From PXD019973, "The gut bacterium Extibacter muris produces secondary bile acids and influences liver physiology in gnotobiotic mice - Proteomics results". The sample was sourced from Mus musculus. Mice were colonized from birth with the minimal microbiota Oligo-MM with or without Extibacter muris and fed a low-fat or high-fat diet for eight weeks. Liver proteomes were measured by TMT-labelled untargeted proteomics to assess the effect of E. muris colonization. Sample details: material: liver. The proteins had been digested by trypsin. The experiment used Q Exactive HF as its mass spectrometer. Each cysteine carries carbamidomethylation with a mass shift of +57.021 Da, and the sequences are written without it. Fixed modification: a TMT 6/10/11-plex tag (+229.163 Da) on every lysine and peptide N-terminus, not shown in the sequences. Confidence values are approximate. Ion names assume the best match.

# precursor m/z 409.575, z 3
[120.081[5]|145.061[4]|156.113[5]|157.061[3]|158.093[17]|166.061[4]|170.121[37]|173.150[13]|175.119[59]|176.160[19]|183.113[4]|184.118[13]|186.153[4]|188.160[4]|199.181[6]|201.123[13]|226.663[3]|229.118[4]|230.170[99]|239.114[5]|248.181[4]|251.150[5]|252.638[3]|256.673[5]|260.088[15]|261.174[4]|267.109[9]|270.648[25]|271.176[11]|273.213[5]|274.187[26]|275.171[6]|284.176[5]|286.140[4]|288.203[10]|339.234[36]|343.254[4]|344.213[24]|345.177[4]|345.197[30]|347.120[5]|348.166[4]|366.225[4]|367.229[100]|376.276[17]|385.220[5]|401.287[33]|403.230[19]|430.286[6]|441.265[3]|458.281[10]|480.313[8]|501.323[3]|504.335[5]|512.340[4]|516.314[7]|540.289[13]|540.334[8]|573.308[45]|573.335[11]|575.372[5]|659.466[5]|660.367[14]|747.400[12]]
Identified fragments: 158.093 y(1)-17, 175.119 y(1), 184.118 b(1)(2+), 230.170 whole tag, 260.088 int. SGD, 271.176 y(2)-17, 275.171 b(3)-18(2+), 284.176 b(3)(2+), 286.140 int. GDL, 288.203 y(2), 339.234 a(1), 345.177 int. LSSG, 347.120 int. SSGD, 367.229 b(1), 401.287 y(3), 480.313 b(2), 516.314 y(4), 573.335 y(5), 660.367 y(6), 747.400 y(7)
Possible sequences:
1) HLSSGDLLR: near certain
Modifications: only the fixed ones | Monoisotopic mass: 1225.6982 Da | Share of listed intensity explained: 52% | Cleavages seen: 8 of 8 | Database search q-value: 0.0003 | Organism: Mus musculus | Stretches of unproven order: none